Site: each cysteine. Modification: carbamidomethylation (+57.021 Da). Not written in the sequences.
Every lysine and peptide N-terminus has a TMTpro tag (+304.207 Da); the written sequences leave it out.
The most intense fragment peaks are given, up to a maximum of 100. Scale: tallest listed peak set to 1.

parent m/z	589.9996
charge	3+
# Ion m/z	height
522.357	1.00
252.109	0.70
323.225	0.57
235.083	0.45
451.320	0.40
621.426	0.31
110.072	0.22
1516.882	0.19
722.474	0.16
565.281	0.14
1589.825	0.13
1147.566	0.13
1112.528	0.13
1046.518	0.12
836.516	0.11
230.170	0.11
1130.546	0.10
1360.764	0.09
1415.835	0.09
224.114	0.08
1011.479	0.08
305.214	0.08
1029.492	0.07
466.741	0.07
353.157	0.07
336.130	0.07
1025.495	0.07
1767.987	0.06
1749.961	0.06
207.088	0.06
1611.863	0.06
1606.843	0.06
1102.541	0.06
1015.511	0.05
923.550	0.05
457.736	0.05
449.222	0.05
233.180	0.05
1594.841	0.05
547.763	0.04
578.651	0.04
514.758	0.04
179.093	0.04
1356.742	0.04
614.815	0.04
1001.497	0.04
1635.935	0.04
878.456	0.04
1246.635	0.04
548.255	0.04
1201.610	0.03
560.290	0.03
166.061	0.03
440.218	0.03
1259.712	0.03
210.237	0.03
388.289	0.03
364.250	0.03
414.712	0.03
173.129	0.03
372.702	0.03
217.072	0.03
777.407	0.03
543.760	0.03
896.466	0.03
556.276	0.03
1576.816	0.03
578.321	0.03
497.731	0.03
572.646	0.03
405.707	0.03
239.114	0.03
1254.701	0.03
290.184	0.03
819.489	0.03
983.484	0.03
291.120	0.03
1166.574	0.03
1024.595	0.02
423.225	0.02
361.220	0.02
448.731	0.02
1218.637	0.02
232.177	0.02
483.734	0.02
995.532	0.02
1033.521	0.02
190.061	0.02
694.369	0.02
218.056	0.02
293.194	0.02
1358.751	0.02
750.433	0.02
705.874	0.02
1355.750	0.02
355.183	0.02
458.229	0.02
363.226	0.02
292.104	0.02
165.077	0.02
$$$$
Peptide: NHTSTSNTVAK - confident
Modified residues: only the fixed ones
Calculated mass: 1766.9772 Da
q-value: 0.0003
Neutral mass: 1766.977 Da
Order taken from the database: N1-S4
Peak identities: 110.07 -> immonium H, 305.21 -> intact tag, 372.70 -> b4^2, 414.71 -> b5-NH3^2, 423.23 -> b5^2, 451.32 -> y1, 457.74 -> b6-H2O^2, 458.23 -> b6-NH3^2, 466.74 -> b6^2, 514.76 -> b7-H2O^2, 522.36 -> y2, 565.28 -> b8-H2O^2, 614.82 -> b9-H2O^2, 621.43 -> y3, 722.47 -> y4, 819.49 -> y5-NH3, 836.52 -> y5, 923.55 -> y6, 1024.60 -> y7, 1029.49 -> b7-NH3, 1046.52 -> b7, 1130.55 -> b8-NH3, 1147.57 -> b8, 1218.64 -> a9, 1246.64 -> b9, 1767.99 -> prec

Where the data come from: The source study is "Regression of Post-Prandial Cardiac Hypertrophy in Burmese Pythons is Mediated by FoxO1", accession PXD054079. Source organism: Python bivittatus. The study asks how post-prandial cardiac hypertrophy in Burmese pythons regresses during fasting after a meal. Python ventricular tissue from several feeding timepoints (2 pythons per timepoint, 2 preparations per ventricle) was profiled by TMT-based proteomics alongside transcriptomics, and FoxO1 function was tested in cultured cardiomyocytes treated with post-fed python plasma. Sample conditions: material: heart ventricle tissue; mixed: pooled feeding timepoints (TMT multiplex). Protease: trypsin. Instrument of acquisition: Q Exactive HF-X. Note that fragments of known charge are reported as if singly charged.